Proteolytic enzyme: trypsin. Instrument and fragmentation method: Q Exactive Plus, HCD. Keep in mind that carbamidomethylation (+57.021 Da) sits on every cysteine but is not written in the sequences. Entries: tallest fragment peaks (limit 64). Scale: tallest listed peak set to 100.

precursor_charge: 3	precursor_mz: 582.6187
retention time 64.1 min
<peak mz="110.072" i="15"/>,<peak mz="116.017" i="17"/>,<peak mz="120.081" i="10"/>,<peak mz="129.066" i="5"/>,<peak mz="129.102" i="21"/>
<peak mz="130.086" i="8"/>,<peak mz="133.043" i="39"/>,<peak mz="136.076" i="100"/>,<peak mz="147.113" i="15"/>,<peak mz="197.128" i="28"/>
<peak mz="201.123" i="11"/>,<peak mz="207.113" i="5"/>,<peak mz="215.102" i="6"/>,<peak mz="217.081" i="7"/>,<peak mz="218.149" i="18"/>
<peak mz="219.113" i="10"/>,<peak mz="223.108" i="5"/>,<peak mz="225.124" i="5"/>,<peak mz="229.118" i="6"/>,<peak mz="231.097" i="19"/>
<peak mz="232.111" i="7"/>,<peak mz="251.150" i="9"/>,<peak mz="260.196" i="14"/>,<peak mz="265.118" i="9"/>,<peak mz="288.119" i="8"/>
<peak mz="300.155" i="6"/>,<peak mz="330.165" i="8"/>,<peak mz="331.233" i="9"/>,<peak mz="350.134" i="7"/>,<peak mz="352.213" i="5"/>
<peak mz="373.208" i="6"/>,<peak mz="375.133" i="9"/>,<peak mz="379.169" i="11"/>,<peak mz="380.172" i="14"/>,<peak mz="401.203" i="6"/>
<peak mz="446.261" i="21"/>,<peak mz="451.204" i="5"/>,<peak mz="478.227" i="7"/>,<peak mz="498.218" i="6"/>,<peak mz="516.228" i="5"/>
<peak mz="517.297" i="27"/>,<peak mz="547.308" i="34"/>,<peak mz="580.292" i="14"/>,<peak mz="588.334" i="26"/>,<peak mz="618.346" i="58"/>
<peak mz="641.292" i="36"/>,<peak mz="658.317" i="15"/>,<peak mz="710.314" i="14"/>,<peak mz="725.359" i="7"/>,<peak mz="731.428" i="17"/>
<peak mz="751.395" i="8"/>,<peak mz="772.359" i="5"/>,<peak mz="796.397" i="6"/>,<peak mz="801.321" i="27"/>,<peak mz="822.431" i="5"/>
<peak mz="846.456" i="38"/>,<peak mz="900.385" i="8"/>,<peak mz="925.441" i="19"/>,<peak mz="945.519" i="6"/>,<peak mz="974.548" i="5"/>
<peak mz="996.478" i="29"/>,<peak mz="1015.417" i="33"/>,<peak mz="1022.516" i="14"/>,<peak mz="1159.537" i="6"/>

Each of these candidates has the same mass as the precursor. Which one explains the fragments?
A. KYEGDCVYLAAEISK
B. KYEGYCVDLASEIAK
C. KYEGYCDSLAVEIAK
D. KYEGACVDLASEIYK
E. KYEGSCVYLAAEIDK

B fits best. How many b and y ions does each candidate match? 6 for A, 13 for B, 7 for C, 2 for D and 2 for E.

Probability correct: 0.99
Peak annotations: {"129.102": "y1-H2O", "130.086": "y1-NH3", "133.043": "imm. C(cam)", "136.076": "imm. Y", "147.113": "y1", "201.123": "y2-NH3", "215.102": "int. VD", "217.081": "int. SE", "218.149": "y2", "229.118": "int. DL", "288.119": "int. ASE", "300.155": "int. DLA", "330.165": "int. SEI", "331.233": "y3", "350.134": "int. YEG", "375.133": "int. CVD", "401.203": "int. LASE", "478.227": "b4", "547.308": "y5", "618.346": "y6", "641.292": "b5", "731.428": "y7", "801.321": "b6", "846.456": "y8", "900.385": "b7", "945.519": "y9", "1015.417": "b8"}